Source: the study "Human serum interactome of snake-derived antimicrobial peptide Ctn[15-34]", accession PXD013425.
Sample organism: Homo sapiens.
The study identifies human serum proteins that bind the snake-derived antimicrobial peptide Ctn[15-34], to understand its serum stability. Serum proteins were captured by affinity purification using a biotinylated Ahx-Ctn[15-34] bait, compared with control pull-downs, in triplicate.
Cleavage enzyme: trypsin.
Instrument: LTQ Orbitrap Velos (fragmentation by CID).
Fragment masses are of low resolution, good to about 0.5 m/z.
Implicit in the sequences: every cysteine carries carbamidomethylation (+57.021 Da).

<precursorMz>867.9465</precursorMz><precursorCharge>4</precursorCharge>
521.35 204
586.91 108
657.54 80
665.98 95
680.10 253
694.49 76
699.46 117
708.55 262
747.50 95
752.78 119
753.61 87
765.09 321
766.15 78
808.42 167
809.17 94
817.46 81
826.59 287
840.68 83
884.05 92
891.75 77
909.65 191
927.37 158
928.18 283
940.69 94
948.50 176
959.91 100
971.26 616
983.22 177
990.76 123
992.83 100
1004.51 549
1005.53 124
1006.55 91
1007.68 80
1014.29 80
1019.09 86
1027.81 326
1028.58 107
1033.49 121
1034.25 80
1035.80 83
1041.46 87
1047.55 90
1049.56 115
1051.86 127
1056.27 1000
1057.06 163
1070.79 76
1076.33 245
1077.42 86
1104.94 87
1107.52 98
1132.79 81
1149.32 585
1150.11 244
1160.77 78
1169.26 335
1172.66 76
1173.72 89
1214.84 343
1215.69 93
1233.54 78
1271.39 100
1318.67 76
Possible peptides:
- LEEKKHYLMWGLSSDFWGEKPNLSYIIGK [99%]
Mods: none | Elemental formula: C163H242N38O44S | Monoisotopic mass: 3467.7588 Da | Share of listed intensity explained: 62% | Bonds covered: 15 of 28 | Protein: Complement C3 (C3, P01024) | Residues: 1596-1624 | Species: Homo sapiens | Neutral mass: 3467.757 Da | Order taken from the database: L1-H6, G18-E19, P21-L23, S24-K29
Interpreted peaks:
b8++	521.35
b9++	586.91
y6+	680.10
y13++	752.78
b6+	765.09
b6+ M+1	766.15
b13++	808.42
y14++	826.59
y15++	884.05
y16++	927.37
b7+	928.18
y17++	971.26
b16++	983.22
y9+	1004.51
y9+ M+1	1005.53
y18++	1027.81
b8+	1041.46
y19++	1056.27
b17++ or y27+++	1076.33
y20++	1149.32
b19++	1169.26
y21++	1214.84
b20++	1233.54
y22++	1271.39
y12+	1318.67